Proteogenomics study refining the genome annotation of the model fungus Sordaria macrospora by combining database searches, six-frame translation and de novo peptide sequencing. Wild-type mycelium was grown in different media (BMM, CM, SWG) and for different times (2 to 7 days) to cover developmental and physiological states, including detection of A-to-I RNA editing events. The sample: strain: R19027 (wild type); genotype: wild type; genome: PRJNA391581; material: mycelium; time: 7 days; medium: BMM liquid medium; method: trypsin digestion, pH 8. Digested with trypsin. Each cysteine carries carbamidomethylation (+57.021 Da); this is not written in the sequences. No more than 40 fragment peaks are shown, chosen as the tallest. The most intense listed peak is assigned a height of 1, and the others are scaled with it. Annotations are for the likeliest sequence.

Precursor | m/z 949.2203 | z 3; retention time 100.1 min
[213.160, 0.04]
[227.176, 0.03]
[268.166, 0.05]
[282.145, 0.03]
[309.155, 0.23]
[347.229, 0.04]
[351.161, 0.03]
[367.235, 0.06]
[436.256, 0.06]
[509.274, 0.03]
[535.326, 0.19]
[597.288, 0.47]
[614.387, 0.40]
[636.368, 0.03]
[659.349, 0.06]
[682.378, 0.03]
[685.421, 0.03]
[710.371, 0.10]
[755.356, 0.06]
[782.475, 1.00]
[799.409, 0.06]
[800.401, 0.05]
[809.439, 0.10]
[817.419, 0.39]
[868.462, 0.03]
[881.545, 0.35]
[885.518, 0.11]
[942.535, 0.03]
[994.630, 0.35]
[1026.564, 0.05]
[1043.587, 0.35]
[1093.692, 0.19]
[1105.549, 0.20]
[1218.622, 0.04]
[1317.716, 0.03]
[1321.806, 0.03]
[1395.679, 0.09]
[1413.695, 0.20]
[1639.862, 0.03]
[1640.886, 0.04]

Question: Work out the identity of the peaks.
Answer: y3 +VTK (347.229), y6 +PGI (614.387), y7 +A (685.421), y8 +P (782.475), y9 +V (881.545), y10 +I (994.630), y11 +V (1093.692), y13 +DI (1321.806), b2 +IL (227.176), b5 +PPN (535.326), b9 (885.518), b10 +G (942.535), b11 +T (1043.587), b17 (1639.862), b11-17 (1026.564), int. IV (213.160), int. VPA (268.166), int. PPS (282.145), int. PPN (309.155), int. PGIV (367.235), int. PAPGI (436.256), int. PPGVGT (509.274), int. PPSSLD (597.288)

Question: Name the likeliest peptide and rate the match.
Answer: ILPPNPPGVGTPPSSLDIVIVPAPGIVTK
Probability correct: 99%

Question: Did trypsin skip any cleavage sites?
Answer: None present.

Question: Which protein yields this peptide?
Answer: DUF7779 domain-containing protein (SMACR_12808, A0A8S8ZJ90), residues 13 to 41.

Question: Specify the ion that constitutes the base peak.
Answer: m/z 782.475 = y8; the last 8 residues (PAPGIVTK), charge 1+.

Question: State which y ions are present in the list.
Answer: y3, y6, y7, y8, y9, y10, y11 and y13.